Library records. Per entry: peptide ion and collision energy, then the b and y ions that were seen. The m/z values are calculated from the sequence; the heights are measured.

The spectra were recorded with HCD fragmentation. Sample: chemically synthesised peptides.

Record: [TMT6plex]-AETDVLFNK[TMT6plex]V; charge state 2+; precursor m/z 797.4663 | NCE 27
301.207 26 b(1)
430.250 35 b(2)
475.344 19 y(2)
531.298 14 b(3)
589.387 26 y(3)
646.325 84 b(4)
736.456 36 y(4)
738.927 100 b(9)^2
745.393 37 b(5)
849.540 33 y(5)
858.477 39 b(6)
948.608 60 y(6)
1005.545 20 b(7)
1063.635 11 y(7)
1119.588 9 b(8)
1164.683 17 y(8)
1293.725 12 y(9)

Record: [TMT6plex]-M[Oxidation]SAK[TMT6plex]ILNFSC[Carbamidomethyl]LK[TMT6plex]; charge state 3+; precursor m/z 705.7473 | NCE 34
376.276 83 y(1)
377.206 18 b(1)
446.770 28 b(4)^2
464.238 5 b(2)
503.312 33 b(5)^2
559.854 42 b(6)^2
616.875 49 b(7)^2
649.390 49 y(3)
690.410 28 b(8)^2
733.926 19 b(9)^2
736.422 100 y(4)
790.984 16 y(9)^2
813.941 16 b(10)^2
826.502 63 y(10)^2
870.018 52 y(11)^2
883.491 44 y(5)
997.534 43 y(6)
1110.618 25 y(7)
1223.702 9 y(8)

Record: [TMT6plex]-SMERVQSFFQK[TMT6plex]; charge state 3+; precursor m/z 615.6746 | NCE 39
317.202 19 b(1)
326.205 8 y(3)^2
367.197 30 b(4)^2
376.276 100 y(1)
399.739 4 y(4)^2
448.243 36 b(2)
480.760 9 b(6)^2
504.334 75 y(2)
524.276 8 b(7)^2
577.285 38 b(3)
597.811 17 b(8)^2
634.869 23 y(8)^2
651.403 72 y(3)
671.345 17 b(9)^2
699.391 6 y(9)^2
735.374 25 b(10)^2
764.911 9 y(10)^2
798.471 26 y(4)
832.455 8 b(5)
885.503 28 y(5)
1013.562 15 y(6)
1112.630 9 y(7)
1341.682 8 b(9)

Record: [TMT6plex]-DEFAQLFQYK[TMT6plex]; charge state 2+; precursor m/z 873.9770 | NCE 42
345.197 65 b(1)
376.276 41 y(1)
474.240 86 b(2)
539.339 39 y(2)
621.308 68 b(3)
667.398 21 y(3)
692.345 68 b(4)
814.466 23 y(4)
820.404 100 b(5)
927.550 10 y(5)
933.488 34 b(6)
1055.609 5 y(6)
1080.556 15 b(7)
1126.646 4 y(7)
1208.615 5 b(8)
1273.714 1 y(8)

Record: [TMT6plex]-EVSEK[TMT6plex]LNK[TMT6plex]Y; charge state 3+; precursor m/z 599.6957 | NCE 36
359.213 100 b(1)
458.281 49 b(2)
516.310 46 b(5)^2
539.339 81 y(2)
562.366 54 y(5)^2
572.853 30 b(6)^2
626.887 22 y(6)^2
629.874 51 b(7)^2
653.382 78 y(3)
670.403 78 y(7)^2
674.356 49 b(4)
719.937 100 y(8)^2
766.466 54 y(4)

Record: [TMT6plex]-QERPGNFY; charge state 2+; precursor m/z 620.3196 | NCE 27
182.081 27 y(1)
329.150 27 y(2)
358.229 26 b(1)
456.248 31 b(6)^2
487.271 51 b(2)
529.783 100 b(7)^2
597.267 82 y(5)
643.372 58 b(3)
753.368 48 y(6)
882.410 39 y(7)
911.490 11 b(6)

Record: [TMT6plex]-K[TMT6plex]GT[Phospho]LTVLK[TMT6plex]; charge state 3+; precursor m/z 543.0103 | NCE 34
294.218 11 b(1)^2
322.728 31 b(2)^2
376.276 73 y(1)
413.235 55 b(3)^2
469.777 7 b(4)^2
489.360 100 y(2)
520.301 11 b(5)^2
569.836 8 b(6)^2
587.428 7 b(1)
588.428 73 y(3)
626.378 14 b(7)^2
689.476 63 y(4)
802.560 70 y(5)

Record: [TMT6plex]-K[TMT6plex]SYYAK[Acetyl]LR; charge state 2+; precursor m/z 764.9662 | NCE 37
175.119 89 y(1)
288.203 9 y(2)
458.309 11 y(3)
500.797 30 b(4)^2
529.346 14 y(4)
536.316 38 b(5)^2
587.428 28 b(1)
621.368 100 b(6)^2
674.460 12 b(2)
677.910 26 b(7)^2
692.409 10 y(5)
837.523 16 b(3)
855.472 9 y(6)
942.504 33 y(7)
1000.587 18 b(4)
1071.624 24 b(5)
1241.729 20 b(6)

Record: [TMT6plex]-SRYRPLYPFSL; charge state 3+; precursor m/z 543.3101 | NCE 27
132.102 34 y(1)
219.134 58 y(2)
237.155 3 b(2)^2
396.738 6 b(4)^2
463.255 12 y(4)
501.806 5 b(6)^2
583.338 38 b(7)^2
626.318 2 y(5)
631.864 4 b(8)^2
705.398 100 b(9)^2
748.914 60 b(10)^2

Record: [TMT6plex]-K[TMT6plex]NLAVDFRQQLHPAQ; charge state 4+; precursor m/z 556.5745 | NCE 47
147.076 72 y(1)
218.114 53 y(2)
294.218 15 b(1)^2
315.166 24 y(3)
351.239 36 b(2)^2
407.781 47 b(3)^2
443.300 56 b(4)^2
468.291 17 b(8)^3
492.834 17 b(5)^2
510.977 9 b(9)^3
550.347 100 b(6)^2
553.663 21 b(10)^3
587.428 7 b(1)
591.358 4 b(11)^3
623.882 11 b(7)^2
701.471 8 b(2)
701.932 9 b(8)^2
765.961 6 b(9)^2
814.555 4 b(3)
829.991 8 b(10)^2
885.592 5 b(4)
1099.688 10 b(6)

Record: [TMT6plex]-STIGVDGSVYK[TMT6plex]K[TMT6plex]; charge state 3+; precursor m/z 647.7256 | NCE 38
317.202 22 b(1)
367.270 3 y(2)^2
376.276 38 y(1)
418.250 28 b(2)
448.802 20 y(3)^2
498.336 8 y(4)^2
531.334 22 b(3)
541.852 5 y(5)^2
570.363 100 y(6)^2
588.355 22 b(4)
627.877 18 y(7)^2
677.411 7 y(8)^2
687.424 15 b(5)
705.922 33 y(9)^2
733.534 8 y(2)
762.464 12 y(10)^2
783.451 10 b(11)^2
802.451 43 b(6)
812.987 13 y(11)^2
859.472 7 b(7)
896.597 12 y(3)
946.504 10 b(8)
995.665 5 y(4)
1082.697 2 y(5)
1139.719 5 y(6)
1208.636 2 b(10)
1254.746 10 y(7)
1410.836 5 y(9)

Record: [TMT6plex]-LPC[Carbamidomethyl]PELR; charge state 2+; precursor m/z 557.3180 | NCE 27
175.119 24 y(1)
288.203 100 y(2)
343.254 79 b(1)
386.195 4 y(6)^2
440.307 1 b(2)
514.298 4 y(4)
600.338 14 b(3)
771.382 49 y(6)
826.433 37 b(5)
939.517 6 b(6)

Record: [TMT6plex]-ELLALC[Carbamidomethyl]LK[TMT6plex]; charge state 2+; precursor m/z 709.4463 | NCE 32
359.213 80 b(1)
376.276 54 y(1)
472.297 77 b(2)
489.360 32 y(2)
585.381 92 b(3)
649.390 70 y(3)
656.418 80 b(4)
762.474 69 y(4)
769.502 52 b(5)
833.512 100 y(5)
929.533 33 b(6)
946.596 60 y(6)
1042.617 23 b(7)
1059.680 55 y(7)